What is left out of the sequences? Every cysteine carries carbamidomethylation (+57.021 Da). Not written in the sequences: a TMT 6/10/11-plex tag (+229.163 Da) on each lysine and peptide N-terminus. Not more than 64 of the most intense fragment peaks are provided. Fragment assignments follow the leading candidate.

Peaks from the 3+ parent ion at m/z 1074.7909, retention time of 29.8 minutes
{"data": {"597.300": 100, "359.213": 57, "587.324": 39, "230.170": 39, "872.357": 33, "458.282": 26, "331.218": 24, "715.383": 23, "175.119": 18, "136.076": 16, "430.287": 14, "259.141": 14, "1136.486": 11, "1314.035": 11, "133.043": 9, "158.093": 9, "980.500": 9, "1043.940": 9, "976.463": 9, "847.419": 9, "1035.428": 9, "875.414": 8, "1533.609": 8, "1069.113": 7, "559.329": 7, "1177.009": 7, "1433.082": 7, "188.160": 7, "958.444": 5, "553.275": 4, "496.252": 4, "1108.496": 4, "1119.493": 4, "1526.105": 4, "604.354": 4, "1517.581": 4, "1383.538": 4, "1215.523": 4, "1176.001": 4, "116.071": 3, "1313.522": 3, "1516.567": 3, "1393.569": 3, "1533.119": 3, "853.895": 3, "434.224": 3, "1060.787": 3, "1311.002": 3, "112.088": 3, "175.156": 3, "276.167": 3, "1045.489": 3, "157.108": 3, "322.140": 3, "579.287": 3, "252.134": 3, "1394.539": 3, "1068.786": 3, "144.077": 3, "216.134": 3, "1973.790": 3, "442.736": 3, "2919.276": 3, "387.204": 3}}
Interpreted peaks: 112.088: imm R-NH3 | 133.043: imm C(cam) | 136.076: imm Y | 157.108: y1-H2O | 158.093: y1-NH3 | 175.119: y1 | 230.170: intact tag | 252.134: internal PPG | 259.141: y2-NH3 | 276.167: y2 | 322.140: internal TGY | 331.218: a1 | 359.213: b1 | 430.287: a2 | 458.282: b2 | 496.252: y4 | 559.329: a3 | 579.287: y5-H2O | 587.324: b3 | 597.300: y5 | 715.383: b4 | 847.419: a5 | 853.895: b12++ | 872.357: y7 | 875.414: b5 | 958.444: b6-H2O | 976.463: b6 | 1035.428: y18-NH3++ | 1043.940: y18++ | 1068.786: precursor-H2O+++ | 1069.113: precursor-NH3+++ | 1108.496: a7 | 1136.486: b7 | 1176.001: b18++ | 1215.523: b8-H2O | 1516.567: y13 | 1517.581: y13 isotope
Top candidate: EVEQCTCPPGYRGPSCQDCDTGYTR
Confidence in the match: almost certain
Lower-ranked matches: none
Calculated mass: 3221.3474 Da; Protein: Basement membrane-specific heparan sulfate proteoglycan core protein (Hspg2, Q05793); Position in protein: 1122-1146; Observed mass: 3221.351 Da

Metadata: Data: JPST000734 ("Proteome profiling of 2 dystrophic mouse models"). Material from Mus musculus was analysed. Sample details: strain: C57BL/6 background; material: tibialis anterior muscle; health: mixed: healthy and Duchenne muscular dystrophy models; time: 16 weeks of age; multiplexed genotypes: wild type, mdx, mdx52 (3 mice each); fraction: IEF fraction 32. For digestion, trypsin was used. Spectra were acquired by HCD fragmentation; the instrument was Q Exactive.